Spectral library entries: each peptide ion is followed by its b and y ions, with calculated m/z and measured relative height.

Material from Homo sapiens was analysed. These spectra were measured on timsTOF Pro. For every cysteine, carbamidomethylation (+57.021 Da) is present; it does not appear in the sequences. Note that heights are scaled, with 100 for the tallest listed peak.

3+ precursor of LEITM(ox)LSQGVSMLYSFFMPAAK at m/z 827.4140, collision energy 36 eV
356.218 100% [b(3)]
717.385 78% [b(6)]
898.449 87% [y(8)]
1061.512 43% [y(9)]
1174.597 41% [y(10)]

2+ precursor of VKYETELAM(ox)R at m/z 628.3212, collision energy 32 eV
322.154 30% [y(2)]
391.234 27% [b(3)]
393.191 21% [y(3)]
506.276 100% [y(4)]
520.277 23% [b(4)]
621.324 3% [b(5)]
635.318 20% [y(5)]
736.366 43% [y(6)]
750.367 11% [b(6)]
863.451 20% [b(7)]
865.408 29% [y(7)]
1028.472 70% [y(8)]
1156.567 16% [y(9)]

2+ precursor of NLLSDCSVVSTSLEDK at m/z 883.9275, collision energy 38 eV
341.218 100% [b(3)]
692.346 49% [y(6)]
703.308 74% [b(6)]
779.378 67% [y(7)]
878.447 49% [y(8)]
977.515 33% [y(9)]
1064.547 53% [y(10)]
1224.578 43% [y(11)]

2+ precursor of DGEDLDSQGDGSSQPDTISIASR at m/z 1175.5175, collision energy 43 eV
262.151 66% [y(2)]
333.188 100% [y(3)]
446.272 69% [y(4)]
533.304 62% [y(5)]
732.268 62% [b(7)]
860.327 69% [b(8)]
959.516 95% [y(9)]
1087.574 51% [y(10)]
1176.429 21% [b(12)]

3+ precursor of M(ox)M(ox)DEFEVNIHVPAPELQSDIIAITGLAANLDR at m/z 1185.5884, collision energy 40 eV
410.105 98% [b(3)]
517.273 61% [y(4)]
588.310 47% [y(5)]
659.347 44% [y(6)]
772.431 18% [y(7)]
815.259 46% [b(6)]
829.453 57% [y(8)]
886.387 100% [b(15)++]
914.327 29% [b(7)]
930.500 40% [y(9)]
1005.547 90% [y(19)++]
1006.958 68% [b(17)++]
1043.584 64% [y(10)]
1114.621 46% [y(11)]
1141.454 8% [b(9)]
1164.530 74% [b(20)++]
1221.072 21% [b(21)++]
1256.590 20% [b(22)++]
1313.132 73% [b(23)++]
1370.753 66% [y(26)++]
1377.581 22% [b(11)]

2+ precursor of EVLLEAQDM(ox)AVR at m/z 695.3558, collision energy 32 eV
229.118 100% [b(2)]
342.202 69% [b(3)]
455.286 52% [b(4)]
607.287 81% [y(5)]
655.366 36% [b(6)]
735.345 32% [y(6)]
806.383 44% [y(7)]
935.425 34% [y(8)]
1048.509 51% [y(9)]

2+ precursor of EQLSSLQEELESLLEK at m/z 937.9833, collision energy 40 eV
258.108 96% [b(2)]
371.193 72% [b(3)]
389.239 75% [y(3)]
502.324 50% [y(4)]
589.356 100% [y(5)]
658.341 66% [b(6)]
718.398 47% [y(6)]
786.399 90% [b(7)]
831.482 57% [y(7)]
915.442 38% [b(8)]
960.525 21% [y(8)]
1089.567 36% [y(9)]
1157.568 22% [b(10)]
1217.626 69% [y(10)]
1286.611 73% [b(11)]
1330.710 55% [y(11)]

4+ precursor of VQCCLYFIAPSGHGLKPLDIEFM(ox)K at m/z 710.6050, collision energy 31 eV
294.148 36% [y(2)]
388.165 43% [b(3)]
441.217 46% [y(3)]
504.757 41% [y(8)++]
548.196 27% [b(4)]
568.805 82% [y(9)++]
570.259 26% [y(4)]
661.280 44% [b(5)]
683.343 35% [y(5)]
750.898 65% [y(13)++]
767.352 56% [b(13)++]
794.414 51% [y(14)++]
798.370 11% [y(6)]
824.343 100% [b(6)]
842.940 84% [y(15)++]
878.459 40% [y(16)++]
935.001 47% [y(17)++]
971.411 42% [b(7)]
1008.507 86% [y(8)]
1008.535 34% [y(18)++]
1090.066 43% [y(19)++]
1136.602 29% [y(9)]
1146.609 23% [y(20)++]

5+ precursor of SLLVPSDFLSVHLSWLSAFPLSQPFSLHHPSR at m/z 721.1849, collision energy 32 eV
314.207 39% [b(3)]
359.204 21% [y(3)]
413.276 93% [b(4)]
496.263 38% [y(4)]
539.283 43% [y(9)++]
603.312 45% [y(10)++]
633.322 65% [y(5)]
646.828 24% [y(11)++]
703.370 48% [y(12)++]
746.406 39% [y(6)]
751.897 73% [y(13)++]
825.431 58% [y(14)++]
833.438 37% [y(7)]
860.950 30% [y(15)++]
904.466 100% [y(16)++]
1077.559 35% [y(9)]
1292.649 9% [y(11)]

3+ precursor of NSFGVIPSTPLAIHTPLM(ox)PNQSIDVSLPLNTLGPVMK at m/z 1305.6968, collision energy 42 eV
349.151 77% [b(3)]
505.241 53% [b(5)]
618.325 89% [b(6)]
802.409 44% [b(8)]
903.457 23% [b(9)]
1069.607 100% [y(10)]
1085.566 21% [y(20)++]
1309.688 46% [y(24)++]
1423.741 41% [b(27)++]
1483.819 37% [y(14)]

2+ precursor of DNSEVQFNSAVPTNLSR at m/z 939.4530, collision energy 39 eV
317.109 35% [b(3)]
446.152 45% [b(4)]
545.220 15% [b(5)]
590.326 40% [y(5)]
673.279 18% [b(6)]
687.378 100% [y(6)]
786.447 20% [y(7)]
820.347 18% [b(7)]
934.390 31% [b(8)]
944.516 13% [y(9)]
1021.422 29% [b(9)]
1058.559 16% [y(10)]
1191.528 12% [b(11)]
1205.627 18% [y(11)]
1333.686 16% [y(12)]

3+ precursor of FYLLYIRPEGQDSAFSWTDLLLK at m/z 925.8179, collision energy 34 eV
311.139 56% [b(2)]
424.223 62% [b(3)]
537.307 19% [b(4)]
561.813 85% [y(9)++]
700.370 56% [b(5)]
702.440 51% [y(6)]
748.383 81% [b(12)++]
813.455 40% [b(6)]
827.417 66% [b(14)++]
888.519 41% [y(7)]
900.951 43% [b(15)++]
903.949 73% [y(16)++]
969.556 100% [b(7)]
982.000 65% [y(17)++]
1038.542 59% [y(18)++]
1120.073 35% [y(19)++]
1122.619 52% [y(9)]
1233.157 44% [y(21)++]

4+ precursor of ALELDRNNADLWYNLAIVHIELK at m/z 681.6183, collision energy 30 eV
260.197 49% [y(2)]
389.239 8% [y(3)]
463.738 41% [b(8)++]
502.324 28% [y(4)]
518.332 45% [y(9)++]
575.353 44% [y(10)++]
639.382 35% [y(5)]
656.885 18% [y(11)++]
738.451 100% [y(6)]
749.924 58% [y(12)++]
844.905 25% [b(14)++]
863.980 42% [y(14)++]
899.499 38% [y(15)++]
922.572 30% [y(8)]
926.469 7% [b(8)]
997.506 30% [b(9)]
1112.533 11% [b(10)]
1312.762 13% [y(11)]

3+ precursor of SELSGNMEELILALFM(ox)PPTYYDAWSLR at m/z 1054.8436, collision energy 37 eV
632.352 66% [y(5)]
684.833 100% [y(11)++]
831.885 77% [y(13)++]
1368.658 21% [y(11)]
1387.677 45% [b(13)]